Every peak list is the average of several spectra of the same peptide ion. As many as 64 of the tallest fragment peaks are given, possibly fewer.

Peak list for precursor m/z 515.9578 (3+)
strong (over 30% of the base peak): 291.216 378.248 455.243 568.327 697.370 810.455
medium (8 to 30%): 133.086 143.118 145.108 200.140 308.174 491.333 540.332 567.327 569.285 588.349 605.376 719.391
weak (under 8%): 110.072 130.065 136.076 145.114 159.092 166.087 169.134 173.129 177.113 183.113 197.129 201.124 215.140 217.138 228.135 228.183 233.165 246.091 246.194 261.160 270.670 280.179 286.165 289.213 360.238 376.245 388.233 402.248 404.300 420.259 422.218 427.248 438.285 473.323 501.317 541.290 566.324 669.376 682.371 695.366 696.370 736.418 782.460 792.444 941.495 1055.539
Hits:
* (+144.10)-YFIELMNLSK(+144.10) [99%]
Mods: an iTRAQ 4-plex tag on the N-terminus and an iTRAQ 4-plex tag on K10
Chemical formula: C67[13C]6H116N14[15N]2O18S
Calculated monoisotopic mass: 1544.8516 Da
Bond coverage: 9 of 9
Order taken from the database: none
Assignments: imm(Y) at 136.076; whole tag at 145.108; int LS-28 at 173.129; int LS-18 at 183.113; int NL-28 at 200.140; int LS at 201.124; int NL at 228.135; int FI-28 at 233.165; int MN at 246.091; int FI at 261.160; a1 at 280.179; y1 at 291.216; b1 at 308.174; y2-18 at 360.238; y2 at 378.248; a2 at 427.248; b2 at 455.243; y3-18 at 473.323; y3 at 491.333; a3 at 540.332; b3 at 568.327; y4-17 at 588.349; y4 at 605.376; a4 at 669.376; b4 at 697.370; y5-17 at 719.391; y5 at 736.418; a5 at 782.460; b5-18 at 792.444; b5 at 810.455; b6 at 941.495; b7 at 1055.539

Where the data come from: Species: Plasmodium falciparum. Fragmentation was done with HCD.